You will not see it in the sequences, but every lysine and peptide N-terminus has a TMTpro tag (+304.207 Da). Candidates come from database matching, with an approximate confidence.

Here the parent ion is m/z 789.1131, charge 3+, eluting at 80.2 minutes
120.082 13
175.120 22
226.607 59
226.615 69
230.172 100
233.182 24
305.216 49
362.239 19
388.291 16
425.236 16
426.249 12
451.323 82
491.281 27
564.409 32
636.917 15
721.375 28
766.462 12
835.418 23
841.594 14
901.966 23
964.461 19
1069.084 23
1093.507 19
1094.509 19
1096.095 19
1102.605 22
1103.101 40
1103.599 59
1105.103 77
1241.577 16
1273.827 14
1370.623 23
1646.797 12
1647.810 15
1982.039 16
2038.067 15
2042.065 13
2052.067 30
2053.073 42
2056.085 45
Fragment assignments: y1 +K at 451.32, y2 +L at 564.41, y5^2 +FEK at 636.92, b1 +G at 362.24, b2 +E at 491.28, b4 +TE at 721.38, b5 +N at 835.42, b6 +E at 964.46, b7 +E at 1093.51, Imm-F at 120.08, tag ion at 305.22, b7 M+1 at 1094.51
Assignment: GETENEEFEKLK (0.99)
Modifications: only the fixed ones
Theoretical neutral mass: 2364.2994 Da
Bonds covered: 8 of 11
Protein's organism: Mus musculus

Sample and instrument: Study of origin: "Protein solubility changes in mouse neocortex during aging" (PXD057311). Species: Mus musculus. The study examines how protein solubility changes in mouse neocortex during aging, profiling the insoluble proteome (insolubilome) as a readout of proteostasis. Neocortex tissue fractions from mice of different ages were labelled with 18-plex TMT, pooled and fractionated, so every run contains all conditions. Sample details: run type: fraction series; material: neocortex; fraction: basic pH fraction 54. Digestion: trypsin. Fragment spectra were generated by HCD and measured on Orbitrap Exploris 480.